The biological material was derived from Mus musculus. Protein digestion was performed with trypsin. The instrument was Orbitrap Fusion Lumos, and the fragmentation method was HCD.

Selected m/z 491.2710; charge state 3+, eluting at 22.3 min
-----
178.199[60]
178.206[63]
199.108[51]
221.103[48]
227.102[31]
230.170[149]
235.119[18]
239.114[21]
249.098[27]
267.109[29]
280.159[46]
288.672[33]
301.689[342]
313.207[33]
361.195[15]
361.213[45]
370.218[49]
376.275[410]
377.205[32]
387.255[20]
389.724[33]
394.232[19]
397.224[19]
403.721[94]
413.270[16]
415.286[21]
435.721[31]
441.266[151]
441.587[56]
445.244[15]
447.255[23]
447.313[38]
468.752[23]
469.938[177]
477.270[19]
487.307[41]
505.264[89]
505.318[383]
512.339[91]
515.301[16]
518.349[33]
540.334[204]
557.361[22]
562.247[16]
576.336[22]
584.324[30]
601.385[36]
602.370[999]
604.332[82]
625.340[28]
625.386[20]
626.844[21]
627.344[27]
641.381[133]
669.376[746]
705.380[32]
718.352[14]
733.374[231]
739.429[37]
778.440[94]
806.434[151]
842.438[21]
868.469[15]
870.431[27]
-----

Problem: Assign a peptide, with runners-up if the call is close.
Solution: {"[TMT6plex]-M[Oxidation]QVEHPEK[TMT6plex]": "99%"}

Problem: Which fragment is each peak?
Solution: y1 = 376.28, y2 = 505.32, y3 = 602.37, y3(2+) = 301.69, y4 = 739.43, y4(2+) = 370.22, y5 = 868.47, b1 = 377.21, b2 = 505.26, b3 = 604.33, b4 = 733.37, b5 = 870.43, b5(2+) = 435.72, y2-H2O = 487.31, y4-H2O(2+) = 361.21, b2-CH4SO = 441.27, b3-CH4SO = 540.33, b4-CH4SO = 669.38, b5-CH4SO = 806.43, a2 = 477.27, a3 = 576.34, a4 = 705.38, a5 = 842.44, parent-CH4SO(3+) = 469.94, int(PE-CO) = 199.11, int(PE) = 227.10, int(HP) = 235.12, int(EH-CO) = 239.11, int(EH-H2O) = 249.10, int(EH) = 267.11, intact tag = 230.17

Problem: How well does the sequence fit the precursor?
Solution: Since the calculated m/z is 491.2708, the error works out to +0.4 ppm.

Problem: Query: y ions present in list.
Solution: y1, y2, y3, y4 and y5.

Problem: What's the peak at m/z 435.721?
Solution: For m/z 435.721, the assignment is b5(2+): the first 5 residues (MQVEH), charge 2+.

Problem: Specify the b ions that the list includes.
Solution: b1, b2, b3, b4 and b5.